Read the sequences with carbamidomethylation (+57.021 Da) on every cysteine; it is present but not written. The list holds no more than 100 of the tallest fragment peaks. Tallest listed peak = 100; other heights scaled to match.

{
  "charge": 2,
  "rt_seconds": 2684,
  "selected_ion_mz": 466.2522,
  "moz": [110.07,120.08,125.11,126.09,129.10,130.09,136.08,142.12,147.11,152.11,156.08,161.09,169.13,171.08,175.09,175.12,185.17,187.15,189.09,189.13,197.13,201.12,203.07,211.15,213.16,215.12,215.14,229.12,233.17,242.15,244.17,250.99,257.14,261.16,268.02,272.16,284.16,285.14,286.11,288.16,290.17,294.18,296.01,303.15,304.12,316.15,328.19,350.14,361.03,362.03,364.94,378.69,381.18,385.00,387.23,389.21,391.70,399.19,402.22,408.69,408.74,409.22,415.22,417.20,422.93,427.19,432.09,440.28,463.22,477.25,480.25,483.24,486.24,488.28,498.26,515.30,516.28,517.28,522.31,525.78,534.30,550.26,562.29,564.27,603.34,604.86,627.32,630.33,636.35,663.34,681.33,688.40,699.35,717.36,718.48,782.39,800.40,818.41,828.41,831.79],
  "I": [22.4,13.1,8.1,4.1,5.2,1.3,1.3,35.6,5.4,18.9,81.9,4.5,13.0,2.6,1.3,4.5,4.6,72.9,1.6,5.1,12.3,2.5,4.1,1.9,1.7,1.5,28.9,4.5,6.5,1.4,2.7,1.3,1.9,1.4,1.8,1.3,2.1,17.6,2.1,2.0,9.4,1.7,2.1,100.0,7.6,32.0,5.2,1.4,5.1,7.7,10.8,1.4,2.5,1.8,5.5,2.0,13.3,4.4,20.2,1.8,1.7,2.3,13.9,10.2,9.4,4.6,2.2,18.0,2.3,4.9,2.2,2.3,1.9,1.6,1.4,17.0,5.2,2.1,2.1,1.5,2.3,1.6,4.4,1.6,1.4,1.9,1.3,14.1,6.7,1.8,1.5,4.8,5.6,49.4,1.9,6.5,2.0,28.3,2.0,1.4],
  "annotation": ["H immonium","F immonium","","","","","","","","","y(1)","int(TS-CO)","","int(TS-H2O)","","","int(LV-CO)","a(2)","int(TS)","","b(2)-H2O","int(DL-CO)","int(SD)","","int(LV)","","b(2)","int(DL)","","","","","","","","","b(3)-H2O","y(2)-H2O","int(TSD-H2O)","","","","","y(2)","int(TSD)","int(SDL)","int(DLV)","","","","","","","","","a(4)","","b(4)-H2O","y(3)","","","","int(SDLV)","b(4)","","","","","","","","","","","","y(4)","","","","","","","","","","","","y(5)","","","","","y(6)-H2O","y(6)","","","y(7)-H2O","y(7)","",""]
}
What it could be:
1) LTSDLVFH: 99%
Modifications: none | Elemental formula: C43H66N10O13 | Calculated mass: 930.4811 Da | Precursor error: +9.4 ppm | Matched intensity: 66% | Taxon: Homo sapiens | Residues whose order the peaks leave open: none

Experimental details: The biological material was derived from Homo sapiens. Dissociation method: HCD.